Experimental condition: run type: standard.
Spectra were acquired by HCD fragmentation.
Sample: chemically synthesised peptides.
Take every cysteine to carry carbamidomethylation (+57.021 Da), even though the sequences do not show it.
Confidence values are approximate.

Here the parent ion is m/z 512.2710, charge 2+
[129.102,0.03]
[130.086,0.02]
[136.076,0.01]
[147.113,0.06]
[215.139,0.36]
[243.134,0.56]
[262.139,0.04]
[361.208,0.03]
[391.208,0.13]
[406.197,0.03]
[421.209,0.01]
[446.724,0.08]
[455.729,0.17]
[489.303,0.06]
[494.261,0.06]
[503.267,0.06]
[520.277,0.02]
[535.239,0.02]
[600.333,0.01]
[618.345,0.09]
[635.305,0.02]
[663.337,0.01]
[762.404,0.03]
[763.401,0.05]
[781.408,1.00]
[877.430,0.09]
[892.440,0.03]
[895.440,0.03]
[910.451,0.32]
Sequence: IEYEKVDK (prob. 0.99)
Modifications: none | Formula: C46H74N10O16 | Monoisotopic mass: 1022.5284 Da | Bonds covered: 7 of 7 | Precursor neutral mass: 1022.527 Da | Residues the ladder does not order: none
Peak annotations:
129.102  y(1)-H2O
130.086  y(1)-NH3
136.076  Y immonium
147.113  y(1)
215.139  a(2)
243.134  b(2)
262.139  y(2)
361.208  y(3)
391.208  y(6)^2
406.197  b(3)
421.209  int(YEK)
446.724  y(7)-H2O^2
455.729  y(7)^2
489.303  y(4)
503.267  prec-H2O^2
520.277  int(YEKV)
535.239  b(4)
600.333  y(5)-H2O
618.345  y(5)
663.337  b(5)
762.404  b(6)
763.401  y(6)-H2O
781.408  y(6)
877.430  b(7)
892.440  y(7)-H2O
910.451  y(7)